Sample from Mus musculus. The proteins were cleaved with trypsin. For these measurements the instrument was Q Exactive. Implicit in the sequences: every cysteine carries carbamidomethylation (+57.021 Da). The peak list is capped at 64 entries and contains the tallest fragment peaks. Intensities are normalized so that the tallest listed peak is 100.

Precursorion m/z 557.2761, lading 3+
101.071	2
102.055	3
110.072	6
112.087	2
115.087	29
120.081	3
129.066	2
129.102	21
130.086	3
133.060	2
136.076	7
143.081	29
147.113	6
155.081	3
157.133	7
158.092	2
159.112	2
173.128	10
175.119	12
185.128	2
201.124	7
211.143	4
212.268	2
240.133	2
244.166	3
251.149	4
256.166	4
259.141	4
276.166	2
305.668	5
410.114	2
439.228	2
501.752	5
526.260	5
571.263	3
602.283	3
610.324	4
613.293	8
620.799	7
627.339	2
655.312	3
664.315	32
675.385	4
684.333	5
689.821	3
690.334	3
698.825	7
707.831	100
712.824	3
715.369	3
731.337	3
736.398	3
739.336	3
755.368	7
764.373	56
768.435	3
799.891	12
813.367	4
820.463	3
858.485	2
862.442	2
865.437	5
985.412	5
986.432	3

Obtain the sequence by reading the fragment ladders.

Charge 3+ and m/z 557.2761 put the neutral mass of the precursor at 1668.806 Da.

y ladder, read from the C-terminal end, beginning with water plus a proton (19.018):
y1 175.119: +156.101 = R
y2 276.166: +101.047 = T
y3 439.228: +163.062 = Y
y4 526.260: +87.032 = S
y5 613.293: +87.033 = S
y6 684.333: +71.040 = A
y7 813.367: +129.034 = E
y9 985.412: +172.045 = a gap that fits D + G (order open)
Delta mass, final y ion to intact peptide (MH+): 684.40 = residues not identified by this step

b ions read from the N-terminal end; the starting point is a proton (1.007):
b2 143.081: +142.074 = a gap consistent with A + A
b3 256.166: +113.085 = L/I

b 256.166 plus y 985.412 differs from the neutral mass plus two protons by 429.24 = residues not identified by this step

These steps get as far as [142.074]L[429.24][172.045]EASSYTR, leaving the gaps open. I and L are not distinguished.

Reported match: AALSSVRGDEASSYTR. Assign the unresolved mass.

142.074 Da is AA, whose residues add up to 142.074.
429.24 Da is SSVR, whose residues add up to 429.234.
172.045 Da is GD, whose residues add up to 172.048.
Calculated mass 1668.807 Da; observed 1668.806 Da.

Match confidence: 0.99
Fragment matches:
- y1, 175.119
- y2, 276.166
- y3, 439.228
- y4, 526.260
- y5, 613.293
- y6, 684.333
- y7, 813.367
- y9, 985.412
- y10++, 571.263
- y11++, 620.799
- y12++, 664.315
- y13++, 707.831
- y14++, 764.373
- y15++, 799.891
- b2, 143.081
- b3, 256.166
- y1-NH3, 158.092
- y2-NH3, 259.141
- y12-H2O++, 655.312
- y13-H2O++, 698.825
- y14-H2O++, 755.368
- a2, 115.087
- internal AL-CO, 157.133
- internal LS-CO, 173.128
- internal AL, 185.128
- internal LS, 201.124
- immonium E, 102.055
- immonium R-NH3, 112.087
- immonium Y, 136.076